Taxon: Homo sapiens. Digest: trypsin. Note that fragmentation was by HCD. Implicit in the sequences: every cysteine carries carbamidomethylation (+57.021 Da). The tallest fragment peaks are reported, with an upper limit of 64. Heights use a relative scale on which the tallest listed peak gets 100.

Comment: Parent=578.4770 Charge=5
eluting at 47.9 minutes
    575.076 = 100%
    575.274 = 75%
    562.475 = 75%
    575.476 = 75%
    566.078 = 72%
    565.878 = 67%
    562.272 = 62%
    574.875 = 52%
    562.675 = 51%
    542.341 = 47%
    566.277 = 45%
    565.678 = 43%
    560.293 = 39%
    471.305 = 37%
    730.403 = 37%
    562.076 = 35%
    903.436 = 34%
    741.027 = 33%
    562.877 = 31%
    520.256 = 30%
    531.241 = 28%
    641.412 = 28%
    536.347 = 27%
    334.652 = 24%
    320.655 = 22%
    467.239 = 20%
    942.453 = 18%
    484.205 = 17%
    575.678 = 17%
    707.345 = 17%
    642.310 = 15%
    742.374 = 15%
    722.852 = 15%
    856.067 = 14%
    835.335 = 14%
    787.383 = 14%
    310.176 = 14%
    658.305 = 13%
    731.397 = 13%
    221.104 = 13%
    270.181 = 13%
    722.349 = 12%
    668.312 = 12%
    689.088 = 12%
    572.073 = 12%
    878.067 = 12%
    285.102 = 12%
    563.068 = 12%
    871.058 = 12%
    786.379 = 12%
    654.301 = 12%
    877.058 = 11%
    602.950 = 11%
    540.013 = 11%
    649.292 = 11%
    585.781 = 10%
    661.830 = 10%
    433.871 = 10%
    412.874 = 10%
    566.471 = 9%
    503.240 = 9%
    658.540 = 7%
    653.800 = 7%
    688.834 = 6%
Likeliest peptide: HM(+15.99)FVHTGEKPHQCSICWRSFSLK, 90%
Modifications: oxidation on M2
Molecular formula: C127H190N38O34S3
Intensity explained: 47%
Bonds covered: 8 of 22
From protein: Zinc finger and BTB domain-containing protein 20 (ZBTB20, Q9HC78)
Protein's organism: Homo sapiens
Observed mass: 2887.349 Da
Order not shown by the fragments: H1-M2, F3-V4, G7-K9, P10-H11, C13-S21, L22-K23
Peak annotations: y11^2 = 722.349 | y12^2 = 786.379 | y14^2 = 903.436 | y17^3 = 707.345 | y18^3 = 741.027 | b2 = 285.102 | b4 = 531.241 | b5^2 = 334.652 | b21^3 = 877.058 | b2-CH4SO = 221.104 | b4-CH4SO = 467.239 | precursor-CH4SO^5 = 565.678 | precursor-H2O^5 = 574.875 | precursor-NH3^5 = 575.076 | precursor-CH4SO^5 isotope = 565.878 | precursor-CH4SO^5 2nd isotope = 566.078 | precursor-CH4SO^5 3rd isotope = 566.277 | precursor-NH3^5 isotope = 575.274 | precursor-NH3^5 2nd isotope = 575.476 | precursor-NH3^5 3rd isotope = 575.678 | y11^2 isotope = 722.852